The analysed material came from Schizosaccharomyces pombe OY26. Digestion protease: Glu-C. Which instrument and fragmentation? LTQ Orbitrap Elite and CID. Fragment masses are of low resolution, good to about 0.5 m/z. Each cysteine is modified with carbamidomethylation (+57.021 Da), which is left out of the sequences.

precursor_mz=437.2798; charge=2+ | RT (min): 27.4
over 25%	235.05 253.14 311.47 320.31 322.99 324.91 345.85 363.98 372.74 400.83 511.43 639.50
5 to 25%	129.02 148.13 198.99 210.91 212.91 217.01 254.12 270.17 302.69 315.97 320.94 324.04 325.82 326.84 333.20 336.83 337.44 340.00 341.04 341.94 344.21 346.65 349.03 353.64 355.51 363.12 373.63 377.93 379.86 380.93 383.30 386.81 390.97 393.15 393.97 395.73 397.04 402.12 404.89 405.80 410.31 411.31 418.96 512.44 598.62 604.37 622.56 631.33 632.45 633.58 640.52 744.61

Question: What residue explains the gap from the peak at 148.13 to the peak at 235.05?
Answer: Gap 86.92: serine (S), residue mass 87.03.

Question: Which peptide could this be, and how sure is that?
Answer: LRIKKSE (99%)

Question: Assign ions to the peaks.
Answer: y1+ (148.13) | y2+ (235.05) | y3+ (363.12) | y5+ (604.37) | y5++ (302.69) | y6++ (380.93) | b2+ (270.17) | b3+ (383.30) | b4+ (511.43) | b5+ (639.50) | b5++ (320.31) | b6++ (363.98) | b2-NH3+ (253.14) | b5-NH3+ (622.56) | b4+ isotope (512.44) | b5+ isotope (640.52)

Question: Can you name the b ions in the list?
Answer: b2, b3, b4, b5 and b6.

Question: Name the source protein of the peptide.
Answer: Probable gamma-glutamyl phosphate reductase (pro1, Q9UT44), residues 36 to 42.